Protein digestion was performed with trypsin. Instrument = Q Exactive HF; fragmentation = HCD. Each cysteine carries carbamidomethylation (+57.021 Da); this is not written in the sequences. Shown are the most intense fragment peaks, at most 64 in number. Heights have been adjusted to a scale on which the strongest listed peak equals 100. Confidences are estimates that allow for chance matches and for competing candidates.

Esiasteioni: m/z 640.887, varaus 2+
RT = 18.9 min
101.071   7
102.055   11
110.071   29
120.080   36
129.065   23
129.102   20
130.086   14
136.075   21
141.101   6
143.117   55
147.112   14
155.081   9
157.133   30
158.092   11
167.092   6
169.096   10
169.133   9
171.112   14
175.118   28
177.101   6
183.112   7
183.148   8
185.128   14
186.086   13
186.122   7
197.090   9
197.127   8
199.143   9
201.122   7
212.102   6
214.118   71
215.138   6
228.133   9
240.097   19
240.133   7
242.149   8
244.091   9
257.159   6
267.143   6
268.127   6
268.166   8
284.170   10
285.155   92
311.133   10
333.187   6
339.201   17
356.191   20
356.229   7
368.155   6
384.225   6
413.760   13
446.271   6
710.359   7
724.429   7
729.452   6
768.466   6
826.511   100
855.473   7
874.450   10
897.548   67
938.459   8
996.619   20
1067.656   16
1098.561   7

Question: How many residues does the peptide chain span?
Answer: Number of residues: 13.

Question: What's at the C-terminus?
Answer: R = arginine.

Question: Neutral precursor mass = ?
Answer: First m/z − 1.00728, then × 2: 1279.759 Da.

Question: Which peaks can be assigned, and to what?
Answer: 175.118 y_1 +R, 333.187 y_3 +GT, 446.271 y_4 +L, 729.452 y_7 +GLI, 826.511 y_8 +P, 413.760 y_8^2, 897.548 y_9 +A, 996.619 y_10 +V, 1067.656 y_11 +A, 214.118 b_2 +VN, 285.155 b_3 +A, 384.225 b_4 +V, 158.092 y_1-NH3, 356.229 y_7-H2O^2, 197.090 b_2-NH3, 267.143 b_3-H2O, 268.127 b_3-NH3, 186.122 a_2, 257.159 a_3, 141.101 AP-CO internal, 143.117 AV-CO internal, 155.081 PG internal, 169.096 AP internal, 171.112 AV internal, 186.086 NA internal, 242.149 AVA internal, 268.166 VAP internal, 339.201 AVAP internal, 356.191 NAVA internal

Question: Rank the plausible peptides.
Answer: VNAVAPGLILGTR
P(correct): 0.99
Runners-up: none found

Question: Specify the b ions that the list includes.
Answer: b2, b3 and b4.

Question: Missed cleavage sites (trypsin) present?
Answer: No.